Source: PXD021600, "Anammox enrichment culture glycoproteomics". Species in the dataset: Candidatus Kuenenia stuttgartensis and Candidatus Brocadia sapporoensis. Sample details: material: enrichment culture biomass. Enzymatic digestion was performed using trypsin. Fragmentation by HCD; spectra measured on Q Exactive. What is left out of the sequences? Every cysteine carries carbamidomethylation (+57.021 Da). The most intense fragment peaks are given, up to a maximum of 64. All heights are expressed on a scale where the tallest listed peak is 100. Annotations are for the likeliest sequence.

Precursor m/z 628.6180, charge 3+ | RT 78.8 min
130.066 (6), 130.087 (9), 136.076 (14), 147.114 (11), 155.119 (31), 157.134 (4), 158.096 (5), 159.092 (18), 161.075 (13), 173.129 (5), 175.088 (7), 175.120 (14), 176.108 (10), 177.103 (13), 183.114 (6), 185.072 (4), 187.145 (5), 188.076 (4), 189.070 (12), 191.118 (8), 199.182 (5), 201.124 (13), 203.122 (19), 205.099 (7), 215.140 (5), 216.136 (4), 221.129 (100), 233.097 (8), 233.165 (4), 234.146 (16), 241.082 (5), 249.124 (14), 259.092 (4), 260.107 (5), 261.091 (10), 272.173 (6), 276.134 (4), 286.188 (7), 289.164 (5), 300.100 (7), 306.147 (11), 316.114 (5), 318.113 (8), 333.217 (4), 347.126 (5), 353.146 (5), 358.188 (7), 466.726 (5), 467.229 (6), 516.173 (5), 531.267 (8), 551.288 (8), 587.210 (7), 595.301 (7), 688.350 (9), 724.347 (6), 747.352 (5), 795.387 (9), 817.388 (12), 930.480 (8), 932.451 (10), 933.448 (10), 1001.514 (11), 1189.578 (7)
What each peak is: y1 (147.114); y2 (234.146); y3 (333.217); y5 (551.288); y6 (688.350); y7 (817.388); y8 (930.480); y9 (1001.514); y11 (1189.578); b2 (249.124); b3 (306.147); y1-NH3 (130.087); y2-H2O (216.136); a2 (221.129); int GMA (260.107); int EEG (316.114); int GME (318.113); int IEHS (467.229)
Best candidate: TFGMEEGMAIEHSMVSK
P(correct): 0.99
Modified residues: none | Molecular formula: C79H126N20O27S3 | Calculated monoisotopic mass: 1882.8263 Da | Share of listed intensity explained: 40% | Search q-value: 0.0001 | Neutral mass: 1882.832 Da | Order not fixed by the main ion series: T1-F2, M4-E6, G7-M8, S13-M14
Apparently also in the isolation window: VM[Oxidation]WDTDAIHAEAFAMR/3 at m/z 627.29, with y1 (175.120); y5 (595.301); y6 (724.347); y7 (795.387); y8 (932.451)